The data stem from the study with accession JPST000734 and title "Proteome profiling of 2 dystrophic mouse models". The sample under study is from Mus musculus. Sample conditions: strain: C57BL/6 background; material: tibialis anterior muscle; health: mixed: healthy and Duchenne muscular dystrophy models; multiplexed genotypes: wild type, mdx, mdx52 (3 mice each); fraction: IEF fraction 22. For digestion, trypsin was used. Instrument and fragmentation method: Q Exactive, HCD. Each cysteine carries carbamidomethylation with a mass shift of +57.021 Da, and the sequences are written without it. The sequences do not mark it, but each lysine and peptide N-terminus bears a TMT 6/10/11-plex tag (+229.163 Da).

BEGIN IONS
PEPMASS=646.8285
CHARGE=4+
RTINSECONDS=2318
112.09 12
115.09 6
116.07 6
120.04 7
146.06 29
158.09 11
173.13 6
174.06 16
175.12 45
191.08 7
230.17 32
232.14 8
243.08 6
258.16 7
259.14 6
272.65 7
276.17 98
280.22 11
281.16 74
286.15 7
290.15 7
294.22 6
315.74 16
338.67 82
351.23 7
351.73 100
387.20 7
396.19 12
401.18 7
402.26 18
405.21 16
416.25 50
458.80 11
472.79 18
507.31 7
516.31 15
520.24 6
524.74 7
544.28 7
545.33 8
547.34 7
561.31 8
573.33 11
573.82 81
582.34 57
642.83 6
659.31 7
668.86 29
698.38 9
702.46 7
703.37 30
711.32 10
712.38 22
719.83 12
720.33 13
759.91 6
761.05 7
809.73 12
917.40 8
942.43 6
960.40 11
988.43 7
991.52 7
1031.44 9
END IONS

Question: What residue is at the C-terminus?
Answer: It is arginine (R).

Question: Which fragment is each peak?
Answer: 175.12 -> y(1) +R, 276.17 -> y(2) +T, 405.21 -> y(3) +E, 561.31 -> y(4) +R, 281.16 -> y(4) 2+, 338.67 -> y(5) 2+ +D, 396.19 -> y(6) 2+ +D, 524.74 -> y(9) 2+ +AGE, 719.83 -> y(12) 2+ +W(+3.99)SL, 294.22 -> b(1) 2+ +K, 702.46 -> b(2) +D, 351.73 -> b(2) 2+, 416.25 -> b(3) 2+ +E, 472.79 -> b(4) 2+ +L, 516.31 -> b(5) 2+ +S, 573.82 -> b(6) 2+ +D, 668.86 -> b(7) 2+ +W(+3.99), 712.38 -> b(8) 2+ +S, 158.09 -> y(1)-NH3, 258.16 -> y(2)-H2O, 259.14 -> y(2)-NH3, 387.20 -> y(3)-H2O, 544.28 -> y(4)-NH3, 272.65 -> y(4)-NH3 2+, 659.31 -> y(5)-NH3, 960.40 -> y(8)-NH3, 1031.44 -> y(9)-NH3, 711.32 -> y(12)-NH3 2+, 507.31 -> b(5)-H2O 2+, 703.37 -> b(8)-H2O 2+, 759.91 -> b(9)-H2O 2+, 286.15 -> internal-RE, 401.18 -> internal-DRE, 112.09 -> R-NH3 immonium, 230.17 -> intact tag, 720.33 -> y(12) 2+ isotope

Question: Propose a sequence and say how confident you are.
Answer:
1. KDELSDW(+3.99)SLAGEDDRETR, 90%

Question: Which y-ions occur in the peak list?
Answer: y1, y2, y3, y4, y5, y6, y9 and y12.

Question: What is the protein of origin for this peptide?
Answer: RNA-binding protein FXR1 (Fxr1, Q61584), residues 445 to 462.

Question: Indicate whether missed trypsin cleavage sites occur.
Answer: Missed after K1 and R15; count 2.

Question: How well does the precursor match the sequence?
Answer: The calculated m/z equals 646.8277; accordingly, the error equals +1.2 ppm.